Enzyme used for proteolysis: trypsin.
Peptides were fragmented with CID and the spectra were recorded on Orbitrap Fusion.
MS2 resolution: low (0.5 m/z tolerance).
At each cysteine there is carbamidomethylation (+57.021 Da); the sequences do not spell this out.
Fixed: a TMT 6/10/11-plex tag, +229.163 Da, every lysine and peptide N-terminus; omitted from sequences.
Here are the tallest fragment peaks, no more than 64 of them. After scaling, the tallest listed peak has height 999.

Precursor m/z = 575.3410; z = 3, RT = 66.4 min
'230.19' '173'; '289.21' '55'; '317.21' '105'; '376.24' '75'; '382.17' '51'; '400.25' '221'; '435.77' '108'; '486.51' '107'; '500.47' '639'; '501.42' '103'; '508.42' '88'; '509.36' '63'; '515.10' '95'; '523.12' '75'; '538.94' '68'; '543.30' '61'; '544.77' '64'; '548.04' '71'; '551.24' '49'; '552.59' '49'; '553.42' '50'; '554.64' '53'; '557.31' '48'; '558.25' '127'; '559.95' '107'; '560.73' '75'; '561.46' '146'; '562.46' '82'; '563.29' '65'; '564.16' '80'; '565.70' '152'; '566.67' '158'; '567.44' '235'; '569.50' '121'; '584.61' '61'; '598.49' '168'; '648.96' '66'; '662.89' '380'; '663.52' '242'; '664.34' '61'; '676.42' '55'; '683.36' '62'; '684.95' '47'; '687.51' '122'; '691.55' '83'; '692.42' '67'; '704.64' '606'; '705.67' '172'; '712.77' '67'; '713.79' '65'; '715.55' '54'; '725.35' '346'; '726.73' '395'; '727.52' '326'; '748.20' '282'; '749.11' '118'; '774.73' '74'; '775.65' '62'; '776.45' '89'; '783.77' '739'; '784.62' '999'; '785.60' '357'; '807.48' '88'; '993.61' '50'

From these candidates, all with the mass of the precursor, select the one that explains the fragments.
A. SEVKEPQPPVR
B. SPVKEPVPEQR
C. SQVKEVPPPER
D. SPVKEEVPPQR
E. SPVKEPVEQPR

SPVKEPVEQPR, candidate E.

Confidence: 95%
Fragment ions: 400.25 is y3 | 725.35 is y6 | 704.64 is y10^2 | 317.21 is b1 | 435.77 is b4^2 | 500.47 is b5^2 | 598.49 is b7^2 | 662.89 is b8^2 | 726.73 is b9^2 | 382.17 is y3-18 | 289.21 is a1 | 569.50 is parent-18^3